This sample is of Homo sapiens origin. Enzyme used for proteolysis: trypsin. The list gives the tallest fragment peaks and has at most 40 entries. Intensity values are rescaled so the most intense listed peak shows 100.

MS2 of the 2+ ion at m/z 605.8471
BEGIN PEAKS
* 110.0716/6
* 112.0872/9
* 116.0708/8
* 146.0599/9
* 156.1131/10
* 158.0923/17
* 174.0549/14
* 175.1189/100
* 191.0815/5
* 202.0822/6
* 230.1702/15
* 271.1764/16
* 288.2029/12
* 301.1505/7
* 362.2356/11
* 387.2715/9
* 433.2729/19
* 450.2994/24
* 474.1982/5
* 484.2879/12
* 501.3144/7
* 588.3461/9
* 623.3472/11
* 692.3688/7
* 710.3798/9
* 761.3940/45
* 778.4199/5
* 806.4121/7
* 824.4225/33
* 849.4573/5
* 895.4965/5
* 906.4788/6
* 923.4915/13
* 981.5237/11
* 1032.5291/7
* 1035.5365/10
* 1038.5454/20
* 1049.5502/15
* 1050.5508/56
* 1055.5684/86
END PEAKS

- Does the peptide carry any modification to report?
  Yes. To be listed: a TMTpro tag on the N-terminus and oxidation to kynurenine on W3.

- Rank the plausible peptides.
  (+304.21)-GAW(+3.99)SNVLR (confidence 90%)

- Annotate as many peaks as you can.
  175.1189 [y1], 761.3940 [y6-17], 824.4225 [b5], 433.2729 [b2], 158.0923 [y1-17], 271.1764 [y2-17], 923.4915 [b6], 288.2029 [y2], 484.2879 [y4-17], 362.2356 [b1], 623.3472 [b3], 112.0872 [immonium R-17], 588.3461 [y5], 710.3798 [b4], 387.2715 [y3], 692.3688 [b4-18], 806.4121 [b5-18], 301.1505 [internal SNV], 501.3144 [y4], 202.0822 [internal SN], 895.4965 [a6], 778.4199 [y6], 849.4573 [y7]

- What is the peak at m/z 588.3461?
  m/z 588.3461 is identified as y5, representing the last 5 residues (SNVLR), charge 1+.